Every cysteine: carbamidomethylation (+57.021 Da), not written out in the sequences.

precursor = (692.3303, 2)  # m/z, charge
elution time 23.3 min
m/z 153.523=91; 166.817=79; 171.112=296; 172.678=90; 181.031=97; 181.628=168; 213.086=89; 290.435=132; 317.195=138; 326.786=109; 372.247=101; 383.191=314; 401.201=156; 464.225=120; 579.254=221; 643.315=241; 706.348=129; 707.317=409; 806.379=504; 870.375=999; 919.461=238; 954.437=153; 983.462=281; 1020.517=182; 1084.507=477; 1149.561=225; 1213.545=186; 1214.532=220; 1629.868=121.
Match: AVETLYQDM(ox)AAR, 0.99
Mods: oxidation on M9 | Precursor mass error: -2.9 ppm | Share of listed intensity explained: 70% | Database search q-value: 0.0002 | Precursor neutral mass: 1382.646 Da | Termini: one end was not made by the enzyme
Annotation: 870.375 (y7); 806.379 (y7-CH4SO); 1084.507 (y9); 707.317 (y6); 383.191 (b4-H2O); 171.112 (b2); 983.462 (y8); 643.315 (y6-CH4SO); 919.461 (y8-CH4SO); 579.254 (y5); 1213.545 (y10); 401.201 (b4); 317.195 (y3); 464.225 (y4)

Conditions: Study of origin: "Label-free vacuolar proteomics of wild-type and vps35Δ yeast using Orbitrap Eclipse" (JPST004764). Species sampled: Saccharomyces cerevisiae. Sample details: strain: BY4741; material: isolated vacuoles; genotype: wild type; time: stationary phase. The enzyme used for digestion was trypsin. Recorded with HCD fragmentation (instrument: Orbitrap Eclipse).